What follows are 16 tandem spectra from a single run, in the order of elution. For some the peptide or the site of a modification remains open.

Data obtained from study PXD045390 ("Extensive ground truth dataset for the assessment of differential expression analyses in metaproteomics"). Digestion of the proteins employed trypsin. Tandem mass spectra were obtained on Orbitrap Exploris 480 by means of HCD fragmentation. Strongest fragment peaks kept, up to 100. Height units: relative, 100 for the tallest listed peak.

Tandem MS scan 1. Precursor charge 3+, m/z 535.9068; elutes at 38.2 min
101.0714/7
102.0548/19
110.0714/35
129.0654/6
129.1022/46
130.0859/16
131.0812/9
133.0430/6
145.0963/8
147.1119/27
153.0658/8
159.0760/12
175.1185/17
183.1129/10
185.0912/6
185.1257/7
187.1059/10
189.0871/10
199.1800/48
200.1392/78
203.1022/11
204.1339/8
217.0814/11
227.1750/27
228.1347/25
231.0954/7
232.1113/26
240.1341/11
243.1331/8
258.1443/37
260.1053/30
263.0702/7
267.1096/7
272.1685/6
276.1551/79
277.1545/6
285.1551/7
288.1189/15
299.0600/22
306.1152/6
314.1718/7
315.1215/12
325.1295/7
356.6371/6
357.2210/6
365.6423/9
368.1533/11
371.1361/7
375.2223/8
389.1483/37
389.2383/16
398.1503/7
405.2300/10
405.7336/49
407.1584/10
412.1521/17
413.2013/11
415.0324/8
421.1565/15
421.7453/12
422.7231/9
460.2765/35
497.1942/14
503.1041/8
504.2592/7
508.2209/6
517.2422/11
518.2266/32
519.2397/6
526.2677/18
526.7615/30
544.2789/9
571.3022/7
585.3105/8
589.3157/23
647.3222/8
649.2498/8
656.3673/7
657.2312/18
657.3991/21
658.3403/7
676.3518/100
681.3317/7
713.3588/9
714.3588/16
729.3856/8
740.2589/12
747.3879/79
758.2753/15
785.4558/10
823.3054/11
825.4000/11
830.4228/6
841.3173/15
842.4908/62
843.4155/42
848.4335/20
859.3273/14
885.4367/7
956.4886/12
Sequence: TEHEC[Carbamidomethyl]TTASEALEK
Confidence in the match: firm
Chemical formula: C64H104N18O28S; Error: -0.2 ppm; Share of listed intensity explained: 41%; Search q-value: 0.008
Identified fragments:
ion	m/z
immonium E	102.0548
immonium H	110.0714
y1-H2O	129.1022
y1-NH3	130.0859
immonium C(cam)	133.0430
y1	147.1119
a2	203.1022
b2	231.0954
y2-H2O	258.1443
y2	276.1551
ASE internal	288.1189
EAL internal	314.1718
b3	368.1533
y3	389.2383
b7-H2O²⁺	421.1565
y4	460.2765
b4	497.1942
y5-H2O	571.3022
y5	589.3157
b5	657.2312
y6-H2O	658.3403
y6	676.3518
y7-H2O	729.3856
b6-H2O	740.2589
y7	747.3879
b6	758.2753
y8-H2O	830.4228
b7-H2O	841.3173
y8	848.4335
b7	859.3273

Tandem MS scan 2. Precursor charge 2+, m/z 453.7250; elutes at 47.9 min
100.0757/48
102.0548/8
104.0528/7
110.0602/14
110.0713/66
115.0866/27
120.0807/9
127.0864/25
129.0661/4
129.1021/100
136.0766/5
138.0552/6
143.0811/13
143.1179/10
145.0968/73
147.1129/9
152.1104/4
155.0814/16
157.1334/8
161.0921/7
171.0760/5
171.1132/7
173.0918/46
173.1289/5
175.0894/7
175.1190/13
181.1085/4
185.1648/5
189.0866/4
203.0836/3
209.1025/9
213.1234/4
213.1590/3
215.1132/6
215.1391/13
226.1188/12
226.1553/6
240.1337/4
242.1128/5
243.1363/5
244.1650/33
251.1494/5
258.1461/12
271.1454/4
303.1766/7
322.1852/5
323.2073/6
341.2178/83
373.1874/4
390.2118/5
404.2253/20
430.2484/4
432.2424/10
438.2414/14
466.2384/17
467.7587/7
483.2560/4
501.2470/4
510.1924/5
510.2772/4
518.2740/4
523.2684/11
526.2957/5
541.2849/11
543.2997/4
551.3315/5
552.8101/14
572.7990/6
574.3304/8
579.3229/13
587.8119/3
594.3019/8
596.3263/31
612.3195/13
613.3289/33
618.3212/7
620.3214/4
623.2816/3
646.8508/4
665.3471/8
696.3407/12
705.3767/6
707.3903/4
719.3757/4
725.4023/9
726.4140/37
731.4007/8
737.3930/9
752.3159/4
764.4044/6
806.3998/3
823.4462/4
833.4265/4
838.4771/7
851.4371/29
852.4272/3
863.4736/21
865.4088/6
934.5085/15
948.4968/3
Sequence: no peptide assigned

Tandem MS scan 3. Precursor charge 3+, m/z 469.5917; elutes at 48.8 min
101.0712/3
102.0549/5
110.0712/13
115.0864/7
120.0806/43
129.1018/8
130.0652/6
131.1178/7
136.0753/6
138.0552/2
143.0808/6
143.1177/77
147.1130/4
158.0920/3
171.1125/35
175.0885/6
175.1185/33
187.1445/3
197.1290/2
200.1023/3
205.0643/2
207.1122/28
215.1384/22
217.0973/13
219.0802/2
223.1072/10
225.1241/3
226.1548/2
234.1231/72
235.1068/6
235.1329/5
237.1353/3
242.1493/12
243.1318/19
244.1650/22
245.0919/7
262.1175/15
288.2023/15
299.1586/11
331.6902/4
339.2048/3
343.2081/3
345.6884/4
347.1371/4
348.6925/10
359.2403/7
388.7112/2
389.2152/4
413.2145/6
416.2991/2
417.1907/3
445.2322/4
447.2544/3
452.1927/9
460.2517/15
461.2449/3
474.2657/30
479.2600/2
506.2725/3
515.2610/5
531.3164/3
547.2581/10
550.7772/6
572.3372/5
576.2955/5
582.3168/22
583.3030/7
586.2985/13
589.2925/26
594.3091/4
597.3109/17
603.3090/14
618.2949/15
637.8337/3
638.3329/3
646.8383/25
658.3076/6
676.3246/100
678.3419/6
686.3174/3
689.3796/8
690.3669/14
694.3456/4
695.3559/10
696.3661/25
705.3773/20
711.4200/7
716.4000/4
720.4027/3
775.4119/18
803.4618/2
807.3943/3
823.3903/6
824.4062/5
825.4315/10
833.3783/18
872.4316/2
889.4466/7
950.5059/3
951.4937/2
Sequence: unassigned

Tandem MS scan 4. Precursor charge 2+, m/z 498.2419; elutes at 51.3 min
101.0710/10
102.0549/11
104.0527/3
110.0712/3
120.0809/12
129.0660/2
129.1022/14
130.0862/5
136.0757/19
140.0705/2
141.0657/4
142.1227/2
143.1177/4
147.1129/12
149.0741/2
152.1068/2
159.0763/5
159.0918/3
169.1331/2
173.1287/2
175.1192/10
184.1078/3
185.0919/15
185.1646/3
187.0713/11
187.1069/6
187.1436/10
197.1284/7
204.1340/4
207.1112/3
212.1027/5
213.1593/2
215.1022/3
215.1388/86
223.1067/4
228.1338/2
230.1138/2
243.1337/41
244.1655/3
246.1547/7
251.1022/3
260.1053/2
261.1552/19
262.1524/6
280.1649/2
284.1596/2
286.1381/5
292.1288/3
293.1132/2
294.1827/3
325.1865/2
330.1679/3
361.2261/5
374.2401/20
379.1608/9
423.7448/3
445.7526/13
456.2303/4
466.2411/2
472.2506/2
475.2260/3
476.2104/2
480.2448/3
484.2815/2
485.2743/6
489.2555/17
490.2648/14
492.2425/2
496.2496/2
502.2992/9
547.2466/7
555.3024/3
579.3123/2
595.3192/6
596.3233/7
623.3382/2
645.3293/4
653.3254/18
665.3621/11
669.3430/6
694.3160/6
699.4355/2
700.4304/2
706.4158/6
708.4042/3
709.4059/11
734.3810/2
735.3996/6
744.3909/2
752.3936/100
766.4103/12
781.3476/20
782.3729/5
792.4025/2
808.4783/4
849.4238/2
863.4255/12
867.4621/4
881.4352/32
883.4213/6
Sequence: LTSFADDAR
Confidence in the match: good
Chemical formula: C42H66N12O16; Error: -2.7 ppm; Share of listed intensity explained: 20%; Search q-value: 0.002
Identified fragments:
ion	m/z
immonium F	120.0809
y1	175.1192
a2	187.1436
b2-H2O	197.1284
b2	215.1388
y2	246.1547
b3-H2O	284.1596
y4	476.2104
y5	547.2466
y6	694.3160
y7	781.3476
Apparently also in the isolation window: LESYQLGGK [z=2] - y1 147.1129, y2 204.1340, b2 243.1337, y3 261.1552, b3 330.1679, y4 374.2401, y5 502.2992, y6 665.3621, y7 752.3936, y8 881.4352

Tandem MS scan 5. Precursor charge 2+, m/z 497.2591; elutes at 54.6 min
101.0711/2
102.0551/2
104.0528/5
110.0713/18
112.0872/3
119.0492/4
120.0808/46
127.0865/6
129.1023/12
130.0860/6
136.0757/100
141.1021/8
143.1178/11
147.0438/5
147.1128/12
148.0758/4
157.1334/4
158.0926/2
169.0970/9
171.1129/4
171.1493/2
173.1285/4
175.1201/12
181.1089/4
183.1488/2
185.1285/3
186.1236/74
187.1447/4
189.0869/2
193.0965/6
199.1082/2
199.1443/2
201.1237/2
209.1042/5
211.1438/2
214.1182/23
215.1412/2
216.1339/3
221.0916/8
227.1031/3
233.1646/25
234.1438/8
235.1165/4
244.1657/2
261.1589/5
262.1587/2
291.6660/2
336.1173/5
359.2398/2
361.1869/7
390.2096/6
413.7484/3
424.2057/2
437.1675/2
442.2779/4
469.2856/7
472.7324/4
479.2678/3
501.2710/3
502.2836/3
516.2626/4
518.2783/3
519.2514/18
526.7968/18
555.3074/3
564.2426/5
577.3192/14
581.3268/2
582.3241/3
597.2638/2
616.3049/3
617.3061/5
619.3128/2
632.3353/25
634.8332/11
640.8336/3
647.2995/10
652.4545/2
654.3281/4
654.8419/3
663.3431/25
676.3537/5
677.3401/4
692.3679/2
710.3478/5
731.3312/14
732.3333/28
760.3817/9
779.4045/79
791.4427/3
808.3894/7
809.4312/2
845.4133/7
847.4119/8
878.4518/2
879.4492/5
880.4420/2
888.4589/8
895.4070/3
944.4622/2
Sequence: RLDMMLSK
Confidence in the match: speculative
Also possible: NVFIEQSR with an M+1 precursor (speculative)
Identified fragments for the first candidate:
ion	m/z
immonium M	104.0528
immonium R-NH3	112.0872
y1-H2O	129.1023
y1-NH3	130.0860
y1	147.1128
y2-H2O	216.1339
y2	234.1438
b7²⁺	424.2057
b4	516.2626
b5	647.2995
b6	760.3817
b7	847.4119

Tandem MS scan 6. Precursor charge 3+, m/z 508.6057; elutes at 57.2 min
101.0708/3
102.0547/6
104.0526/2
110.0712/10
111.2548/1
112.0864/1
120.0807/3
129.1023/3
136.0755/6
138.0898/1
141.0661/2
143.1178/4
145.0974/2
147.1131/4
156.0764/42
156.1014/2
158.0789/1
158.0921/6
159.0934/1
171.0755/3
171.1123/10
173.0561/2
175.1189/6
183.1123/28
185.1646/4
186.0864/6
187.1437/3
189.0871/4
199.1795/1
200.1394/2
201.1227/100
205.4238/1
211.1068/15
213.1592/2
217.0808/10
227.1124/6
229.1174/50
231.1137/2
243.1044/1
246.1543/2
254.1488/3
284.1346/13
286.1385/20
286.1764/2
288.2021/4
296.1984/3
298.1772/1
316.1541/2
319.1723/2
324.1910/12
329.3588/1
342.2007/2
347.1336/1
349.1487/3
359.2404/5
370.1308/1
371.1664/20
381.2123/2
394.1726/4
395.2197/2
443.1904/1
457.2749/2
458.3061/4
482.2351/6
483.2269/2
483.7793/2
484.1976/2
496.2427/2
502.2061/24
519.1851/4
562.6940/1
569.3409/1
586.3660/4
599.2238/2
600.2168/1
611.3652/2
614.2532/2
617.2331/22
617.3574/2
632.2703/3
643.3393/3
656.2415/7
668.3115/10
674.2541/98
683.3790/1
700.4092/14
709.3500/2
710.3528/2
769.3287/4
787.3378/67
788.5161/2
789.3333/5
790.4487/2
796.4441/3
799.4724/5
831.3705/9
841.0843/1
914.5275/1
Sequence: no confident match
Seems to contain ions of: EVLGDMSGAH [z=2] - y1 156.0764, y2 227.1124, b2 229.1174, y3 284.1346, b3 342.2007, y4 371.1664, y5 502.2061, y6 617.2331, y7 674.2541, y8 787.3378

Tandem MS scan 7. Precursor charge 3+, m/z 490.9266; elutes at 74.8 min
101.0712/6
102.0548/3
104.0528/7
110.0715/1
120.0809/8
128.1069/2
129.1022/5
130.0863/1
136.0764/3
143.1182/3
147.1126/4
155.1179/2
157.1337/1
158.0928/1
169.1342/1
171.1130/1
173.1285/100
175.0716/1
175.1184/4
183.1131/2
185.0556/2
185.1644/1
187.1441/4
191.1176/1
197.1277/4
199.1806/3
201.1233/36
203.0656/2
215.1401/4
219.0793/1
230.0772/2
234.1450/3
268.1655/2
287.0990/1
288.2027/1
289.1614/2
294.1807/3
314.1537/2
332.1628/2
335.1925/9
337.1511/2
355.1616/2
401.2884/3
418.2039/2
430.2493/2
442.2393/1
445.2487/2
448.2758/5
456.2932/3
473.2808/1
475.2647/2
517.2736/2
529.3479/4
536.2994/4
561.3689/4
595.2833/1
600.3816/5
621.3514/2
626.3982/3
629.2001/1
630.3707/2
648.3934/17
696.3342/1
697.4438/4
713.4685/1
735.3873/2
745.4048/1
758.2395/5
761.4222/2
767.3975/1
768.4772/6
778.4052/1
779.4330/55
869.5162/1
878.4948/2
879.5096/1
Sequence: DNGIGRLDLVENR
Confidence in the match: good
Chemical formula: C60H103N21O22; Error: -0.5 ppm; Share of listed intensity explained: 6%; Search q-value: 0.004
Identified fragments:
ion	m/z
immonium E	102.0548
y1-NH3	158.0928
y1	175.1184
b2	230.0772
b3	287.0990
y2	289.1614
y3	418.2039
y4	517.2736
y9²⁺	536.2994
y11²⁺	621.3514
Apparently also in the isolation window: TVMSILTSK [z=2] - y1 147.1126, b2 201.1233, y2 234.1450, b3 332.1628, y3 335.1925, y4 448.2758, y6 648.3934, y7 779.4330

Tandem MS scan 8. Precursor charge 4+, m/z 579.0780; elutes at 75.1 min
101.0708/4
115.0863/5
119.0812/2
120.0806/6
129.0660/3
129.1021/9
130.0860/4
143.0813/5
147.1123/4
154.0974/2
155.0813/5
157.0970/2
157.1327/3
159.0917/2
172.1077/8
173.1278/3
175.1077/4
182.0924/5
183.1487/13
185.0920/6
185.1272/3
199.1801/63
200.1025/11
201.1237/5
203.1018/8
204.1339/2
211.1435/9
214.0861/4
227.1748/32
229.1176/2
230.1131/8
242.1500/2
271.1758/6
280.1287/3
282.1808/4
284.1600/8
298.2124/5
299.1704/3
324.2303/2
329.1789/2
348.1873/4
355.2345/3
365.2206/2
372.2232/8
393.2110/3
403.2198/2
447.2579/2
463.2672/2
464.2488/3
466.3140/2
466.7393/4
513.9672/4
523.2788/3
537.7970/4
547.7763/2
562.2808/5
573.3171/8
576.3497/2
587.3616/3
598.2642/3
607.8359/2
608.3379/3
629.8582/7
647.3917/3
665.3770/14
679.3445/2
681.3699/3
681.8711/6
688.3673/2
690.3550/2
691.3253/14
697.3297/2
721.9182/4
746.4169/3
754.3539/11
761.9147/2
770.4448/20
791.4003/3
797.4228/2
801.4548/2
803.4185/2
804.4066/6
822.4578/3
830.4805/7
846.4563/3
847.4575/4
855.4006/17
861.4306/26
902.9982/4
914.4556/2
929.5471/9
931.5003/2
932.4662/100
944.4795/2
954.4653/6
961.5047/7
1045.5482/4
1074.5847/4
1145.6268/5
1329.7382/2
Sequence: none found
Seems to contain ions of: LIAGLEDVSGGK [z=2] - y1 147.1123, y2 204.1339, b2 227.1748, b3 298.2124, y4 348.1873, b4 355.2345, y5 447.2579, y6 562.2808, y7 691.3253, y8 804.4066, y9 861.4306, y10 932.4662, y11 1045.5482

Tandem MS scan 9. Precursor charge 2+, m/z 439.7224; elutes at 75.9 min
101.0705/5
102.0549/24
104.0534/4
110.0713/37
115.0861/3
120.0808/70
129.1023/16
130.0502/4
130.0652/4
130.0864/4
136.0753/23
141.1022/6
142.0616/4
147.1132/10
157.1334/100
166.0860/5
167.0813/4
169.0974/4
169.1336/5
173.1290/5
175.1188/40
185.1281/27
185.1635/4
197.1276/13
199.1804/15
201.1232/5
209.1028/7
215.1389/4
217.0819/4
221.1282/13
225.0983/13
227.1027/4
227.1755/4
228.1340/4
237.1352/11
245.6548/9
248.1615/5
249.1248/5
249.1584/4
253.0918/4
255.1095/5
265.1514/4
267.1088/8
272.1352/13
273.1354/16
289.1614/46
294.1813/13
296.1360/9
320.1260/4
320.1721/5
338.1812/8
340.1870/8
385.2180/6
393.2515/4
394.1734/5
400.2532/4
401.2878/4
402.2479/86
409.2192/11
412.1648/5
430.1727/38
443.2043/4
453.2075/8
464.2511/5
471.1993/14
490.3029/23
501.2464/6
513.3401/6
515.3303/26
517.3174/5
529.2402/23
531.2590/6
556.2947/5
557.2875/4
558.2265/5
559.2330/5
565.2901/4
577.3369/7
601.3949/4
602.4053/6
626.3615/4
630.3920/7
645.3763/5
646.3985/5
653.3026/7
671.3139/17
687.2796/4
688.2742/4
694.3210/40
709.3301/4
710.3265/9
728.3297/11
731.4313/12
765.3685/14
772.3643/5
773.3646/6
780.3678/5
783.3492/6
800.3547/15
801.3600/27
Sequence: unknown
Seems to contain ions of: LSHAFDELLNR [z=3] - y1 175.1188, b2 201.1232, y2 289.1614, b3 338.1812, y3 402.2479, b4 409.2192, y4 515.3303, b6 671.3139, b7 800.3547

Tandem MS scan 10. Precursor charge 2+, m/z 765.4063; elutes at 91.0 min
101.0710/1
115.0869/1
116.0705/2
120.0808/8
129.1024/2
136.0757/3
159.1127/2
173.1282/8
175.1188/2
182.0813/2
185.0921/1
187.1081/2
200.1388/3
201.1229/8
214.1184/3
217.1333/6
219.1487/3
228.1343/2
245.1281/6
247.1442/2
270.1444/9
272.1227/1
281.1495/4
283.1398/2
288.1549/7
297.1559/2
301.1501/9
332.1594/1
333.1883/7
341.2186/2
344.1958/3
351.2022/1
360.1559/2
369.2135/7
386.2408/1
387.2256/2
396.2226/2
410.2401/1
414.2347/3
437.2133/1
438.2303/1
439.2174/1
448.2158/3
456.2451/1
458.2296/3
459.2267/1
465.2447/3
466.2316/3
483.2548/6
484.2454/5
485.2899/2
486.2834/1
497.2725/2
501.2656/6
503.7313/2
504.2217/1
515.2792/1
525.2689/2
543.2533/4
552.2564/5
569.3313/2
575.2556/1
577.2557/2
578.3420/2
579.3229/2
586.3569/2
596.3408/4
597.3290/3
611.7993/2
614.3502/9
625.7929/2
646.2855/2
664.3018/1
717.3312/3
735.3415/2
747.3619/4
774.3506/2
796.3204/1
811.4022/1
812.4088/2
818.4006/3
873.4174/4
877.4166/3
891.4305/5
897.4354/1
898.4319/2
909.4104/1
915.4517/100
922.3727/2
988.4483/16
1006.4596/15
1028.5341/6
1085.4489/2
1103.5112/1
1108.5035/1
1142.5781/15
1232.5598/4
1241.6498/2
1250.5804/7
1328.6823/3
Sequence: SLSVNIPAGIEDGTR with an M+1 precursor
Confidence in the match: good
Chemical formula: C64H109N19O24; Share of listed intensity explained: 58%
Identified fragments:
ion	m/z
SV-CO internal	159.1127
a2	173.1282
y1	175.1188
SV internal	187.1081
NI-CO internal	200.1388
b2	201.1229
VN internal	214.1184
NI internal	228.1343
b3-H2O	270.1444
SVN-H2O internal	283.1398
b3	288.1549
SVN internal	301.1501
y3	333.1883
b4-H2O	369.2135
b4	387.2256
NIPA internal	396.2226
LSVN internal	414.2347
y4	448.2158
y9²⁺	458.2296
b5-H2O	483.2548
b5	501.2656
y5	577.2557
a6	586.3569
b6-H2O	596.3408
b6-NH3	597.3290
b6	614.3502
y7	747.3619
y8	818.4006
y9-H2O	897.4354
y9-NH3	898.4319
y9	915.4517
y10	1028.5341
y11	1142.5781
y12	1241.6498
y13	1328.6823
Apparently also in the isolation window: EPGTHAAAGVDPFVY [z=2] - y1 182.0813, y2 281.1495, y4 525.2689, b7 664.3018, b8 735.3415, b10 891.4305, b11 1006.4596, b12 1103.5112, b13 1250.5804

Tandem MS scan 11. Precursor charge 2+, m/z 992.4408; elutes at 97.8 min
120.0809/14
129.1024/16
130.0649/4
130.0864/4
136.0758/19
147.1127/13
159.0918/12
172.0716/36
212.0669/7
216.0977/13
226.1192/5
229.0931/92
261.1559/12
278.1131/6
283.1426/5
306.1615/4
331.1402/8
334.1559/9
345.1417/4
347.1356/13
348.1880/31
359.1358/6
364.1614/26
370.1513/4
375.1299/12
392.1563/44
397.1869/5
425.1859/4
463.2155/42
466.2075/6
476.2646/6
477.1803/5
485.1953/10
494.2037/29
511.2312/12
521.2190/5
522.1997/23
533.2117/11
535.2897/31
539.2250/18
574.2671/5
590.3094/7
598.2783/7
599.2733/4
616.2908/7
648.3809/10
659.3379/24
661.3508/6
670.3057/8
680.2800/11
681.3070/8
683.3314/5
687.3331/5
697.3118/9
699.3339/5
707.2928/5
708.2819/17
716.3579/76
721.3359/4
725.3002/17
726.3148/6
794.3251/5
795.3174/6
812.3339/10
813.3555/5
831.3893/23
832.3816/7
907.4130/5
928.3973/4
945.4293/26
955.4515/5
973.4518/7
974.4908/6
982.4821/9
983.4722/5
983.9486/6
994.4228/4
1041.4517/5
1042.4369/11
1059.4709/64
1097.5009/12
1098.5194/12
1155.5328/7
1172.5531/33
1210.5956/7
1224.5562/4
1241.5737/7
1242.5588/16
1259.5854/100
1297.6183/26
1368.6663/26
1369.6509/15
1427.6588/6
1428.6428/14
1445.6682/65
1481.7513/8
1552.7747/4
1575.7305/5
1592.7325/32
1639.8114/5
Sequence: NGGYFWSLNNDGPVDSNK
Confidence in the match: firm
Chemical formula: C87H122N24O30; Error: -4.4 ppm; Share of listed intensity explained: 70%; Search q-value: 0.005
Identified fragments:
ion	m/z
immonium F	120.0809
y1-H2O	129.1024
y1-NH3	130.0864
immonium Y	136.0758
y1	147.1127
immonium W	159.0918
b2	172.0716
b3-NH3	212.0669
b3	229.0931
y2	261.1559
GGY internal	278.1131
FW-CO internal	306.1615
FW internal	334.1559
y3	348.1880
a4	364.1614
b4-NH3	375.1299
b4	392.1563
y4	463.2155
a5	511.2312
b5-H2O	521.2190
b5-NH3	522.1997
b5	539.2250
y6	659.3379
a6	697.3118
y7-NH3	699.3339
b6-H2O	707.2928
b6-NH3	708.2819
y7	716.3579
b6	725.3002
b7-H2O	794.3251
b7-NH3	795.3174
b7	812.3339
y8	831.3893
b8-H2O	907.4130
y9-NH3	928.3973
y9	945.4293
y10-H2O	1041.4517
y10-NH3	1042.4369
y10	1059.4709
y11-NH3	1155.5328
y11	1172.5531
y12-H2O	1241.5737
y12-NH3	1242.5588
y12	1259.5854
y13-H2O	1427.6588
y13-NH3	1428.6428
y13	1445.6682
y14	1592.7325
Apparently also in the isolation window: NTESALASLDSAYASADVAK [z=2] - b2 216.0977, b3 345.1417, b6 616.2908, y7 661.3508, b7 687.3331, y10 982.4821, y12 1210.5956, y14 1368.6663, y15 1481.7513, y17 1639.8114

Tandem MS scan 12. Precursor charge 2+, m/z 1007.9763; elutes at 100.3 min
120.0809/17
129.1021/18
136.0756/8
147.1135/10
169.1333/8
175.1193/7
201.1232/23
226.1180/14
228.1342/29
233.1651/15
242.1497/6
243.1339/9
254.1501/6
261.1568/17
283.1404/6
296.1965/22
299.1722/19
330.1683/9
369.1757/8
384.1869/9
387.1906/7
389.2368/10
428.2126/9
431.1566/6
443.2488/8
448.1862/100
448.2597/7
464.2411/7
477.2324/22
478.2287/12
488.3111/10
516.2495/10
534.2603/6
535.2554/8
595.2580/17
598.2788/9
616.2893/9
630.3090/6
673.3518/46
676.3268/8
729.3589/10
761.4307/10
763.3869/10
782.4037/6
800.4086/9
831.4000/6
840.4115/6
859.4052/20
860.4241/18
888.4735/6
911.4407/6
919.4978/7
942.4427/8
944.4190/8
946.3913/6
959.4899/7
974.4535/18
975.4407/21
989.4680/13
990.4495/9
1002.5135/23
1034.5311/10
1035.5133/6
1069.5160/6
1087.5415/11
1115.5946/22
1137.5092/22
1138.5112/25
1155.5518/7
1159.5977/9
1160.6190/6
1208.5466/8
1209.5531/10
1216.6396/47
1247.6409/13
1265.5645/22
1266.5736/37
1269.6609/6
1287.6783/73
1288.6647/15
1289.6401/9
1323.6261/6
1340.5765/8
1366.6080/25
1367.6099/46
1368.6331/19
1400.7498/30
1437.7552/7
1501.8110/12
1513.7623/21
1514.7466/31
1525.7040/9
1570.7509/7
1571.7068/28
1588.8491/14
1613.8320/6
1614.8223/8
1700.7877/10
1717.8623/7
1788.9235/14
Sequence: no confident match
Seems to contain ions of: ISLEGFTGAYDGEPVSENK [z=2] - y1 147.1135, b2 201.1232, y2 261.1568, b4 443.2488, y4 477.2324, y6 673.3518, y10 1137.5092, y11 1208.5466, y12 1265.5645, y13 1366.6080

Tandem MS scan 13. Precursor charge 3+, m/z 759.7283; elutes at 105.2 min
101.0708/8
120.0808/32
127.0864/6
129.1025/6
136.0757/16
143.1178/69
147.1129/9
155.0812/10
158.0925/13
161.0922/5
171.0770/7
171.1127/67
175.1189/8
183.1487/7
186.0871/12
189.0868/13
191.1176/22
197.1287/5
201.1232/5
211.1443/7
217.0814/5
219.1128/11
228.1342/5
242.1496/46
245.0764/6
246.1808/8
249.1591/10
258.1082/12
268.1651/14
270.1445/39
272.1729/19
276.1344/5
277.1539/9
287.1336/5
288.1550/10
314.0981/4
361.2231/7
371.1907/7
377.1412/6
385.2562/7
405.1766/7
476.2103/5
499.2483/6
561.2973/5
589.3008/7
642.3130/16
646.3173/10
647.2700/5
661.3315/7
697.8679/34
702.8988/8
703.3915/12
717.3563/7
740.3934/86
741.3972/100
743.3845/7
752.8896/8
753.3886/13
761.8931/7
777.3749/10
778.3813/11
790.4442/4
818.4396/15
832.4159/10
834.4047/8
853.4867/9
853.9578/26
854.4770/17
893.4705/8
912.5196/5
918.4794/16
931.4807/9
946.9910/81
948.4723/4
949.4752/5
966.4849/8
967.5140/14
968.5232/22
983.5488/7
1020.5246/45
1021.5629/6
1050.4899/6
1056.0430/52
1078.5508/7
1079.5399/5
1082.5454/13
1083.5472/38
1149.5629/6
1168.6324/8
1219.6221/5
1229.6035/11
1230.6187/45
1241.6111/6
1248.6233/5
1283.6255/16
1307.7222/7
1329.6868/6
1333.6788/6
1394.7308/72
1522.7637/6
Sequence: GPLIDLSQAVPGYPAHPEM[Oxidation]LR
Confidence in the match: tentative
Identified fragments:
ion	m/z
immonium Q	101.0708
a2	127.0864
immonium Y	136.0757
b2	155.0812
y1-NH3	158.0925
y1	175.1189
b3	268.1651
y11²⁺	642.3130
y5	661.3315
y8-H2O	948.4723
y8-H2O 13C	949.4752
y8	966.4849
y11-CH4SO	1219.6221
y11	1283.6255
Apparently also in the isolation window: STVFDNLPEELPR [z=2] - b2 189.0868, y2 272.1729, b3 288.1550, y3 385.2562, y6 740.3934, b7 777.3749, y8 967.5140, y9 1082.5454

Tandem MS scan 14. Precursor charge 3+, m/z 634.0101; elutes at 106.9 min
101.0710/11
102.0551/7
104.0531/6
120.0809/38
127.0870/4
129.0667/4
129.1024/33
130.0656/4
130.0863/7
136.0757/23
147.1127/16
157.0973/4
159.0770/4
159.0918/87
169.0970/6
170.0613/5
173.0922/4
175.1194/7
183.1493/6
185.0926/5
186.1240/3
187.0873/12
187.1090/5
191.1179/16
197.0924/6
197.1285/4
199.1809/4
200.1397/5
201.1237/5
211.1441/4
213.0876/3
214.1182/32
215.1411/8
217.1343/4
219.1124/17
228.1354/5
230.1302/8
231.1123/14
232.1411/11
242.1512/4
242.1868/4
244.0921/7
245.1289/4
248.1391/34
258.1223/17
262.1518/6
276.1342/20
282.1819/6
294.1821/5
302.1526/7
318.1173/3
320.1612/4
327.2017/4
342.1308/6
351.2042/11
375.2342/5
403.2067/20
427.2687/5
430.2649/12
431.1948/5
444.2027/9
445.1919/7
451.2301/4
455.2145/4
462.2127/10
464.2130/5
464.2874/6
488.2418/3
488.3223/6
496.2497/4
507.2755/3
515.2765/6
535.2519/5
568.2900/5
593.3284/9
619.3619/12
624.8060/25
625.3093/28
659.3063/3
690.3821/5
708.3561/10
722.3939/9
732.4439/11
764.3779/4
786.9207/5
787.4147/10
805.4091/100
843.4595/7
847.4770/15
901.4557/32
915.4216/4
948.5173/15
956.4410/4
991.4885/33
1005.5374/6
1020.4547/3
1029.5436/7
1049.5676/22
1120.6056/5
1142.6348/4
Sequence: no peptide assigned

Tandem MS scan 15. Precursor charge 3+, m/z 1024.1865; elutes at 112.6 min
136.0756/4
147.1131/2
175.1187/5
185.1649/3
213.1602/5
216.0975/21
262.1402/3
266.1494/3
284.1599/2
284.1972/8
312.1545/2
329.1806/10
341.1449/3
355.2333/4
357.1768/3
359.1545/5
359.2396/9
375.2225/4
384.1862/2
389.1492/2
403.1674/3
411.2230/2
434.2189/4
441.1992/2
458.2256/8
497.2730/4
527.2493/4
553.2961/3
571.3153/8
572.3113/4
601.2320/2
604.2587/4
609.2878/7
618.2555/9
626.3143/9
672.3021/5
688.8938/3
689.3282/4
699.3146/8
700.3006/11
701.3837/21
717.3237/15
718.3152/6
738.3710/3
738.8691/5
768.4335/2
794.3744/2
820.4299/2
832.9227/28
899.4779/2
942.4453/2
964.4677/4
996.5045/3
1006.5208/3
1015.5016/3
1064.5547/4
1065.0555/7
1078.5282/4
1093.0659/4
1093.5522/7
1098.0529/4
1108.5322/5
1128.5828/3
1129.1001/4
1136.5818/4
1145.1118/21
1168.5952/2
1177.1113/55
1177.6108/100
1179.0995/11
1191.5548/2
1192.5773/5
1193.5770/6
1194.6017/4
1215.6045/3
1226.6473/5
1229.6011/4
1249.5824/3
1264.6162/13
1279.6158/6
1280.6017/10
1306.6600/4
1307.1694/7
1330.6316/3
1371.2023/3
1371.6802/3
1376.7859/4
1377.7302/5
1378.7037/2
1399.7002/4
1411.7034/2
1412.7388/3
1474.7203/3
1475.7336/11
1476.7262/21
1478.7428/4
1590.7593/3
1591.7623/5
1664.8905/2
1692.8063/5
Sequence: no confident match
Seems to contain ions of: TNIEC[Carbamidomethyl]VPAGPFSGPMVVSM[Oxidation]RPLAPADAIR [z=3] - y1 175.1187, b2 216.0975, b3 329.1806, y3 359.2396, b4 458.2256, b5 618.2555, b6 717.3237

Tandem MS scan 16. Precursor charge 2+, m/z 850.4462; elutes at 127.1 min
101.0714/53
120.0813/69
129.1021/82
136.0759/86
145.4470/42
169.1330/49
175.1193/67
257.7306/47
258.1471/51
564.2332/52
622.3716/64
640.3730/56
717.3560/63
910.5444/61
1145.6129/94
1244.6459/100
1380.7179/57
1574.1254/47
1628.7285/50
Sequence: unknown